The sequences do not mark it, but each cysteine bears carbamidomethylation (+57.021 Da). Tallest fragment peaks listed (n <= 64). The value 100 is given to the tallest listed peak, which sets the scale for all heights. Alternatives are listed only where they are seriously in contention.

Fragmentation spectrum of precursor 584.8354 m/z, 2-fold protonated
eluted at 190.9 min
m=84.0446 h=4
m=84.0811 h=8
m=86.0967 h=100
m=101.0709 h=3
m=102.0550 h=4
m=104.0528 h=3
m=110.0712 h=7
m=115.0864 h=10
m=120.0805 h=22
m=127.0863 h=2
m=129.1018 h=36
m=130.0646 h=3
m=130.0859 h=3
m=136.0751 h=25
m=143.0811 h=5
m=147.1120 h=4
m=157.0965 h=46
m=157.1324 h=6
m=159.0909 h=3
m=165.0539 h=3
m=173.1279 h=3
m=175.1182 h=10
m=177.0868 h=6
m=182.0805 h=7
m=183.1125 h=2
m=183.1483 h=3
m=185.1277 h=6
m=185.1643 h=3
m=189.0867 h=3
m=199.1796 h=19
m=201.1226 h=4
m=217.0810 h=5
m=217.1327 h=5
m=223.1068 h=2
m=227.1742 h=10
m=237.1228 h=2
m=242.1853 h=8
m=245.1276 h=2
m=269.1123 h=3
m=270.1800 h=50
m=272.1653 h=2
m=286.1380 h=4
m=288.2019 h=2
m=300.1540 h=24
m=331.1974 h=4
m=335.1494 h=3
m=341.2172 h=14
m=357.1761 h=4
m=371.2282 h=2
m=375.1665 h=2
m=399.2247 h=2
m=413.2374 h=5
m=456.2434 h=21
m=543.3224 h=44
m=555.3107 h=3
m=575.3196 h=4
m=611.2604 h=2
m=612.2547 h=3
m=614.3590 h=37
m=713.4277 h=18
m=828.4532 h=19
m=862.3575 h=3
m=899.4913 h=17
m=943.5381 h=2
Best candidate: (+43.01)-LIADVAPSAIR 0.99
Mods: carbamylation on the N-terminus
Formula: C51H89N15O16
Calculated mass: 1167.6612 Da
Intensity explained: 68%
Bonds covered: 8 of 10
Measured neutral mass: 1167.656 Da
Fragment matches: 86.0967 Imm-L/I, 129.1018 a1, 157.0965 b1, 157.1324 internal IA-28, 175.1182 y1, 185.1277 internal IA, 242.1853 a2, 270.1800 b2, 272.1653 y5^2+, 286.1380 internal ADV, 288.2019 y2, 300.1540 internal IAD, 341.2172 b3, 357.1761 internal ADVA, 399.2247 internal IADV, 456.2434 b4, 543.3224 y5, 555.3107 b5, 614.3590 y6, 713.4277 y7, 828.4532 y8, 899.4913 y9

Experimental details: The sample derives from Homo sapiens. Recorded for this sample: material: glioblastoma cell line cells. Peptide fragmentation: HCD.